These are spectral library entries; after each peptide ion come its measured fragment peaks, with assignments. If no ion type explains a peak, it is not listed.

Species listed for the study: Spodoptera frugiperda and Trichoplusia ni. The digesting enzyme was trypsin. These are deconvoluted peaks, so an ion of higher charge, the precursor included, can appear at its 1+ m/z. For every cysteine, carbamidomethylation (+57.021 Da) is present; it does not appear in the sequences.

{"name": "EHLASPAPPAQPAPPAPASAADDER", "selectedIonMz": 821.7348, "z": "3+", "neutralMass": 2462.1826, "peaks": [
  {"mz": 141.103, "intensity": 3, "assignment": "internal PA-CO"},
  {"mz": 169.097, "intensity": 4, "assignment": "internal PA"},
  {"mz": 175.119, "intensity": 1, "assignment": "y1"},
  {"mz": 195.113, "intensity": 2, "assignment": "internal PP"},
  {"mz": 249.099, "intensity": 1, "assignment": "b2-H2O"},
  {"mz": 266.150, "intensity": 7, "assignment": "internal PAP"},
  {"mz": 267.109, "intensity": 3, "assignment": "b2"},
  {"mz": 297.156, "intensity": 3, "assignment": "internal PAQ"},
  {"mz": 304.162, "intensity": 11, "assignment": "y2"},
  {"mz": 380.193, "intensity": 4, "assignment": "b3"},
  {"mz": 394.209, "intensity": 13, "assignment": "internal PPAQ"},
  {"mz": 419.189, "intensity": 3, "assignment": "y3"},
  {"mz": 434.243, "intensity": 1, "assignment": "internal PAPPA"},
  {"mz": 450.733, "intensity": 1, "assignment": "b9++"},
  {"mz": 451.228, "intensity": 3, "assignment": "b4"},
  {"mz": 520.252, "intensity": 4, "assignment": "b5-H2O"},
  {"mz": 538.262, "intensity": 5, "assignment": "b5"},
  {"mz": 562.299, "intensity": 9, "assignment": "internal PAPPAQ"},
  {"mz": 617.310, "intensity": 1, "assignment": "b6-H2O"},
  {"mz": 676.285, "intensity": 1, "assignment": "y6"},
  {"mz": 678.360, "intensity": 1, "assignment": "a7"},
  {"mz": 688.343, "intensity": 4, "assignment": "b7-H2O"},
  {"mz": 706.353, "intensity": 18, "assignment": "b7"},
  {"mz": 763.320, "intensity": 3, "assignment": "y7"},
  {"mz": 803.406, "intensity": 5, "assignment": "b8"},
  {"mz": 834.357, "intensity": 2, "assignment": "y8"},
  {"mz": 931.412, "intensity": 23, "assignment": "y9"},
  {"mz": 953.485, "intensity": 1, "assignment": "b10-H2O"},
  {"mz": 971.497, "intensity": 6, "assignment": "b10"},
  {"mz": 1002.450, "intensity": 6, "assignment": "y10"},
  {"mz": 1081.539, "intensity": 3, "assignment": "b11-H2O"},
  {"mz": 1178.548, "intensity": 1, "assignment": "y12-H2O"},
  {"mz": 1179.531, "intensity": 2, "assignment": "y12-NH3"},
  {"mz": 1196.556, "intensity": 100, "assignment": "y12"},
  {"mz": 1239.650, "intensity": 3, "assignment": "a13"},
  {"mz": 1249.628, "intensity": 2, "assignment": "b13-H2O"},
  {"mz": 1267.636, "intensity": 12, "assignment": "b13"},
  {"mz": 1364.644, "intensity": 15, "assignment": "y14"},
  {"mz": 1757.854, "intensity": 4, "assignment": "y18"}
]}
Probability: 0.99

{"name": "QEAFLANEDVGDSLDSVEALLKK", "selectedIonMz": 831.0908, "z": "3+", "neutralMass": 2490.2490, "peaks": [
  {"mz": 120.081, "intensity": 56, "assignment": "imm(F)"},
  {"mz": 129.102, "intensity": 10, "assignment": "y1-H2O"},
  {"mz": 147.113, "intensity": 6, "assignment": "y1"},
  {"mz": 186.086, "intensity": 7, "assignment": "internal AN"},
  {"mz": 219.114, "intensity": 5, "assignment": "internal AF"},
  {"mz": 230.114, "intensity": 7, "assignment": "a2"},
  {"mz": 241.082, "intensity": 20, "assignment": "b2-NH3"},
  {"mz": 244.093, "intensity": 10, "assignment": "internal NE"},
  {"mz": 258.109, "intensity": 16, "assignment": "b2"},
  {"mz": 275.209, "intensity": 6, "assignment": "y2"},
  {"mz": 311.135, "intensity": 7, "assignment": "b3-H2O"},
  {"mz": 312.119, "intensity": 9, "assignment": "b3-NH3"},
  {"mz": 329.147, "intensity": 18, "assignment": "b3"},
  {"mz": 359.118, "intensity": 7, "assignment": "internal NED"},
  {"mz": 430.155, "intensity": 6, "assignment": "internal ANED"},
  {"mz": 458.202, "intensity": 10, "assignment": "b4-H2O"},
  {"mz": 459.193, "intensity": 22, "assignment": "b4-NH3"},
  {"mz": 571.292, "intensity": 9, "assignment": "b5-H2O"},
  {"mz": 572.271, "intensity": 7, "assignment": "b5-NH3"},
  {"mz": 572.423, "intensity": 7, "assignment": "y5"},
  {"mz": 589.298, "intensity": 6, "assignment": "b5"},
  {"mz": 701.457, "intensity": 27, "assignment": "y6"},
  {"mz": 800.536, "intensity": 6, "assignment": "y7"},
  {"mz": 887.568, "intensity": 18, "assignment": "y8"},
  {"mz": 943.481, "intensity": 8, "assignment": "y18-NH3++"},
  {"mz": 1000.449, "intensity": 22, "assignment": "b9-H2O"},
  {"mz": 1001.437, "intensity": 9, "assignment": "b9-NH3"},
  {"mz": 1002.584, "intensity": 60, "assignment": "y9"},
  {"mz": 1018.443, "intensity": 11, "assignment": "b9"},
  {"mz": 1115.663, "intensity": 7, "assignment": "y10"},
  {"mz": 1202.699, "intensity": 31, "assignment": "y11"},
  {"mz": 1317.730, "intensity": 10, "assignment": "y12"},
  {"mz": 1374.757, "intensity": 100, "assignment": "y13"}
]}
Probability: 0.99